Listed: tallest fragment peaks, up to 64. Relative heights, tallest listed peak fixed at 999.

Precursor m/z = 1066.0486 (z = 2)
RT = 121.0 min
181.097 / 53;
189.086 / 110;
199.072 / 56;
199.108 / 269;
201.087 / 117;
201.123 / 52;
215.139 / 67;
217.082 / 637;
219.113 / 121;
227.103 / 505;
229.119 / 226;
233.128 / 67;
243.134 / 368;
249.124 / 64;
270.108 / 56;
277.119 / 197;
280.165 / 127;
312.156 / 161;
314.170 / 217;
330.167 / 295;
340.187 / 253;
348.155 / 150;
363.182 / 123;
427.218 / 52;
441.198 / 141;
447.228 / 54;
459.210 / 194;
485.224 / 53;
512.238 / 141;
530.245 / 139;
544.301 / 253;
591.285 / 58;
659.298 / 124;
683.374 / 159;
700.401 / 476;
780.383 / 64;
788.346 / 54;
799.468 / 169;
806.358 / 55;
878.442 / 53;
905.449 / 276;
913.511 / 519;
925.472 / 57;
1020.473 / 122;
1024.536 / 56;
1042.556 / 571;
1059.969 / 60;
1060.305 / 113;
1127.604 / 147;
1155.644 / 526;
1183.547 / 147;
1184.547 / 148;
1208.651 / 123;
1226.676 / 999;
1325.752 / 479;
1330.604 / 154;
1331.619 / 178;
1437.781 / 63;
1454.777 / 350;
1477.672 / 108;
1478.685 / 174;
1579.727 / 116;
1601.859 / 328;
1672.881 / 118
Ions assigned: 544.301 is y5, 700.401 is y6, 799.468 is y7, 913.511 is y8, 1042.556 is y9, 1155.644 is y10, 1226.676 is y11, 1325.752 is y12, 1454.777 is y13, 1601.859 is y14, 1672.881 is y15, 217.082 is b2, 330.167 is b3, 459.210 is b4, 530.245 is b5, 806.358 is b7, 229.119 is y2-18, 683.374 is y6-17, 1024.536 is y9-18, 199.072 is b2-18, 312.156 is b3-18, 441.198 is b4-18, 512.238 is b5-18, 659.298 is b6-18, 788.346 is b7-18, 189.086 is a2, 181.097 is internal PT-18, 199.108 is internal PT, 201.087 is internal EA, 201.123 is internal TV, 215.139 is internal EL-28, 219.113 is internal AF, 243.134 is internal EL, 249.124 is internal FE-28, 277.119 is internal FE, 314.170 is internal LEA, 348.155 is internal EAF, 427.218 is internal PTVE, 447.228 is internal AFEV
Call: SELEAFEVALENVRPTVEV (confidence 0.99)
Modified residues: none
Elemental formula: C94H151N23O33
Theoretical neutral mass: 2130.0845 Da
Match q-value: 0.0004
Termini: one end was not made by the enzyme
Stretches of unproven order: S1-E2, P15-V19

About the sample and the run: Proteins were cut into peptides with trypsin. Spectra were recorded on Q Exactive using HCD fragmentation.